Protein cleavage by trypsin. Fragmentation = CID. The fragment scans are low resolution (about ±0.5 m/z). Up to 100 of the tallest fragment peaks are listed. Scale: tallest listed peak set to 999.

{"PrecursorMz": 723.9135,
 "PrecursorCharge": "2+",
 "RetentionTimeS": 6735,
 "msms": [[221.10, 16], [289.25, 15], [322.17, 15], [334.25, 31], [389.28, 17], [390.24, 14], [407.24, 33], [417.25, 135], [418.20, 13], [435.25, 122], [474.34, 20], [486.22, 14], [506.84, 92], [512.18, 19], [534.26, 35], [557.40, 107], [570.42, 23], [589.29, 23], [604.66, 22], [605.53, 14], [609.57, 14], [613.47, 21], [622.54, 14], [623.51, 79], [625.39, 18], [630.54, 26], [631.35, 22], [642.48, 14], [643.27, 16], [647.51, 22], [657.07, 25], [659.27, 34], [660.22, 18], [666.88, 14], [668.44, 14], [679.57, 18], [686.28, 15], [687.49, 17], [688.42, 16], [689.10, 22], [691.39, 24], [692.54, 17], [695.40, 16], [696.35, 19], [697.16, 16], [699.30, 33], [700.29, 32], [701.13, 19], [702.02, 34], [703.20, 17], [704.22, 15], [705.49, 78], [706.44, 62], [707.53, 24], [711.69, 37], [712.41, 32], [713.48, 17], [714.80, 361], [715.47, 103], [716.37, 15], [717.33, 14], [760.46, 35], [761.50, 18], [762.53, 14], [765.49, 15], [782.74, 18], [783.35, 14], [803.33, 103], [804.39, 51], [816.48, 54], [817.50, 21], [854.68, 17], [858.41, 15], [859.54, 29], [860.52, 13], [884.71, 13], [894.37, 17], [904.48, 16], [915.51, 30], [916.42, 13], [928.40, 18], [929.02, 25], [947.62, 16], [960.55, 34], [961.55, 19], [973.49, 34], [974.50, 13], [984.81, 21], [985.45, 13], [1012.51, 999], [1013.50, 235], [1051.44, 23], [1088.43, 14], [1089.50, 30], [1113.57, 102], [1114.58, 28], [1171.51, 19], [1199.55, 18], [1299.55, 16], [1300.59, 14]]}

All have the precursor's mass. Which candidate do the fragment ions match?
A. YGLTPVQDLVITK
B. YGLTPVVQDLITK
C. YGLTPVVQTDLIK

Candidate B, YGLTPVVQDLITK.

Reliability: 99%
Peak labels: 334.25 is b3, 407.24 is a4, 417.25 is b4-H2O, 418.20 is b4-H2O iso1, 435.25 is b4, 506.84 is y9++, 557.40 is y10++, 589.29 is y5, 613.47 is b6-H2O, 631.35 is b6, 699.30 is y6-H2O, 712.41 is b7-H2O, 713.48 is b7-H2O iso1, 714.80 is precursor-H2O++, 816.48 is y7, 817.50 is y7 iso1, 915.51 is y8, 916.42 is y8 iso1, 973.49 is b9, 974.50 is b9 iso1, 1012.51 is y9, 1013.50 is y9 iso1, 1113.57 is y10, 1114.58 is y10 iso1